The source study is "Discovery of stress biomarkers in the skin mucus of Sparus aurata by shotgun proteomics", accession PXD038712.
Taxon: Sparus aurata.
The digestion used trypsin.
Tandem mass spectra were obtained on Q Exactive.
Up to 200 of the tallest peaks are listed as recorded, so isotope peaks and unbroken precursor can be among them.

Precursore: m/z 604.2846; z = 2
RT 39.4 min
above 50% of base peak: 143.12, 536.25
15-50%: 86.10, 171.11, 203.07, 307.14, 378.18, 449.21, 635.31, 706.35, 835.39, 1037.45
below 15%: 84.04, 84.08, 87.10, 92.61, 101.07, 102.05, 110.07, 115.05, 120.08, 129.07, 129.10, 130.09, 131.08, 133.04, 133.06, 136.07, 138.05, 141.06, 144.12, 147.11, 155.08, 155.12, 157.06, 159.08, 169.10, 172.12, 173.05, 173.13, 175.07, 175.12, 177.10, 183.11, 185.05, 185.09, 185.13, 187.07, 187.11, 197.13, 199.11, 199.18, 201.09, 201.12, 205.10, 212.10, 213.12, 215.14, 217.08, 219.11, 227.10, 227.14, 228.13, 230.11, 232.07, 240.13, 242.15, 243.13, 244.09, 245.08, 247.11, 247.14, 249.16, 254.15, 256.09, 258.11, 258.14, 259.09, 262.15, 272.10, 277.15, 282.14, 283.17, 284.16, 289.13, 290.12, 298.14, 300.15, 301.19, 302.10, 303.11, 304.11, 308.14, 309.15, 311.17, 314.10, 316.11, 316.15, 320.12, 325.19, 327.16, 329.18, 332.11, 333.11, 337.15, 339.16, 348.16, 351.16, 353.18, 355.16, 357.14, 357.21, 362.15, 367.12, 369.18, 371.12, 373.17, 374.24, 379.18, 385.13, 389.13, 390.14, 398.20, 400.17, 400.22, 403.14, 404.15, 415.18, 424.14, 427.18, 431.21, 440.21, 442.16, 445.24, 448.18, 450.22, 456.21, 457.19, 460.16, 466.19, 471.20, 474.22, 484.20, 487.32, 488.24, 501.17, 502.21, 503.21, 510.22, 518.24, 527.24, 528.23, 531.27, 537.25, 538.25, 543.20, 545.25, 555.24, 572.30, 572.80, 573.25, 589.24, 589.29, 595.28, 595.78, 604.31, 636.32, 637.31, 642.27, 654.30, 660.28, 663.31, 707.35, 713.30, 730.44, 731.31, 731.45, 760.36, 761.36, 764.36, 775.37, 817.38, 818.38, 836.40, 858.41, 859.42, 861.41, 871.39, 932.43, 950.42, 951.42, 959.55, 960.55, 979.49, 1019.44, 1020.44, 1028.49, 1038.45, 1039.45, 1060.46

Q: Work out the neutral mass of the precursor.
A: 1206.555 Da, found by subtracting 1.00728 from the m/z and multiplying the difference by 2.

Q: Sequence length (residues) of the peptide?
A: The peptide has 12 residues.

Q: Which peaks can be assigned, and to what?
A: y1 +K 147.11; y2 +C[Carbamidomethyl] 307.14; y3 +A 378.18; y4 +A 449.21; y5 +S 536.25; y6 +V 635.31; y7 +A 706.35; y8 +E 835.39; y9 +D 950.42; y10 +S 1037.45; b2 +GL 171.11; b3 +S 258.14; b4 +D 373.17; b5 +E 502.21; b6 +A 573.25; y1-H2O 129.10; y1-NH3 130.09; y2-H2O 289.13; y2-NH3 290.12; y4-H2O 431.21; y5-H2O 518.24; y6-H2O++ 309.15; y8-H2O 817.38; y10-H2O 1019.44; y10-H2O++ 510.22; b3-H2O 240.13; b4-H2O 355.16; b5-H2O 484.20; b6-H2O 555.24; b7-H2O 654.30; a2 143.12; a5 474.22; a6 545.25; p-H2O++ 595.28; int(SA-CO) 131.08; int(SA-H2O) 141.06; int(SA) 159.08; int(VS-H2O) 169.10; int(LS-CO) 173.13; int(SD-CO) 175.07; int(LS-H2O) 183.11; int(SD-H2O) 185.05; int(VS) 187.11; int(EA) 201.09; int(LS) 201.12; int(SD) 203.07; int(SAA-H2O) 212.10; int(DE-CO) 217.08; int(SAA) 230.11; int(AC[Carbamidomethyl]) 232.07; int(DE) 245.08; int(EAV-H2O) 282.14; int(LSD-H2O) 298.14; int(EAV) 300.15; int(AAC[Carbamidomethyl]) 303.11; int(SDE-H2O) 314.10; int(DEA) 316.11; int(LSD) 316.15; int(AVSA) 329.18; int(SDE) 332.11; int(SAAC[Carbamidomethyl]) 390.14; int(SDEA) 403.14; int(DEAV) 415.18; imm. E-H2O 84.04; imm. K-NH3 84.08; imm. L/I 86.10; imm. E 102.05; imm. C(cam) 133.04; imm. L/I 13C 87.10; a2 13C 144.12; b2 13C 172.12; y2 13C 308.14; int(SDE) 13C 333.11; y3 13C 379.18; int(SDEA) 13C 404.15; y4 13C 450.22; b5 13C 503.21; y5 13C 537.25; p-H2O++ 13C 595.78; y6 13C 636.32; y6 13C2 637.31; y7 13C 707.35; y8-H2O 13C 818.38; y8 13C 836.40; y9 13C 951.42; y10-H2O 13C 1020.44; y10 13C 1038.45; y10 13C2 1039.45

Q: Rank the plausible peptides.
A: GLSDEAVSAAC[Carbamidomethyl]K (prob. 99%)

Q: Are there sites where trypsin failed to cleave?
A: Missed cleavages: none.